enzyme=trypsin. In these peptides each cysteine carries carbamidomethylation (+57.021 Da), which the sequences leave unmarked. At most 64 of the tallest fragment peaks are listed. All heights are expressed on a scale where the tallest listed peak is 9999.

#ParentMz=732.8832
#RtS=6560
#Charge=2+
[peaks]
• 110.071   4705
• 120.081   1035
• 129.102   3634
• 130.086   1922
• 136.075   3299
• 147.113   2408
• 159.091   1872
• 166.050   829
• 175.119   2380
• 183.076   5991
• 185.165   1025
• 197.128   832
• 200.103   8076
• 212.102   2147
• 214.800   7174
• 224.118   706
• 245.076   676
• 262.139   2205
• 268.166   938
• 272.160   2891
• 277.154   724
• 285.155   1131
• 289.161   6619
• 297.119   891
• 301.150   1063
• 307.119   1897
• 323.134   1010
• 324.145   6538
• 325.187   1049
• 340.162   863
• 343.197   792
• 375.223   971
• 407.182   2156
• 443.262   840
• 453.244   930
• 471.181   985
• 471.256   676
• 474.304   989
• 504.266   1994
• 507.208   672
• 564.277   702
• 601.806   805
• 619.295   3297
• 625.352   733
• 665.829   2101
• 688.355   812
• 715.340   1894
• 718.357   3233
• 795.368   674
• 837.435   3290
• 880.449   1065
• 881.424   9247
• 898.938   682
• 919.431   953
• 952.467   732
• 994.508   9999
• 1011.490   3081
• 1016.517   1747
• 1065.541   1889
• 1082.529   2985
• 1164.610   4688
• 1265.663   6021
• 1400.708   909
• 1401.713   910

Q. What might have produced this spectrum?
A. AQTGIVYIDEIDK
Conf.: very high, 99%

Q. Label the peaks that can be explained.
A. 129.102: y1-H2O+, 130.086: y1-NH3+, 136.075: imm Y, 147.113: y1+, 183.076: b2-NH3+, 200.103: b2+, 262.139: y2+, 272.160: int(TGI), 301.150: b3+, 340.162: b4-H2O+, 375.223: y3+, 443.262: a5+, 453.244: b5-H2O+, 471.256: b5+, 504.266: y4+, 619.295: y5+, 688.355: y12-H2O++, 994.508: y8+, 1164.610: y10+, 1265.663: y11+

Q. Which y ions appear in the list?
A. y1, y2, y3, y4, y5, y8, y10 and y11.

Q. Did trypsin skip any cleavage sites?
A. None.

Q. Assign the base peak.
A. mz=994.508; ion=y8+; description=the last 8 residues (VYIDEIDK), charge 1+